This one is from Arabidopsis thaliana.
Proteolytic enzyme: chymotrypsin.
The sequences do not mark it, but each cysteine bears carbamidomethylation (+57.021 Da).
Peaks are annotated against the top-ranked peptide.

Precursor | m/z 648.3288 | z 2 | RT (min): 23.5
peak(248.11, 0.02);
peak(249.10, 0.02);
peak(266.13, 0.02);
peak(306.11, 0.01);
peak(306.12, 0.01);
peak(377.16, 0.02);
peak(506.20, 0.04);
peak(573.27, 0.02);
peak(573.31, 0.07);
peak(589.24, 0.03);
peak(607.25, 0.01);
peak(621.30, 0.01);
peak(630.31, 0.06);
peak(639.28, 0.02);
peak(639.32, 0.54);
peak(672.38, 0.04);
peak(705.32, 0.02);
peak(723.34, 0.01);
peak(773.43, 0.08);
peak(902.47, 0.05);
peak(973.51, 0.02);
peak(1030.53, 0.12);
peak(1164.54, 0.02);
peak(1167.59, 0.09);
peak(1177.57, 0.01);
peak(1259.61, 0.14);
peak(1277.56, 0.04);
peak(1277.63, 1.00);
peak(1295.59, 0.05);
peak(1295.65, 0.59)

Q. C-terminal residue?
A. Leucine or isoleucine, symbol L/I.

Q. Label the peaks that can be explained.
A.
ion	m/z
y(6)	573.31
y(7) +V	672.38
y(8) +T	773.43
y(9) +E	902.47
y(10) +A	973.51
y(11) +G	1030.53
y(12) +H	1167.59
b(2) +QH	266.13
b(7)	723.34
b(12)	1164.54
b(2)-H2O	248.11
b(2)-NH3	249.10
b(3)-NH3	306.12
b(4)-NH3	377.16
b(5)-NH3	506.20
b(6)-NH3	607.25
b(7)-H2O	705.32
prec-H2O++	639.32
prec	1295.65

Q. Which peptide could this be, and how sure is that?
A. QHGAETVGNRGGL [99%]

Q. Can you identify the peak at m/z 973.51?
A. At m/z 973.51: y(10), corresponding to the last 10 residues (AETVGNRGGL), charge 1+.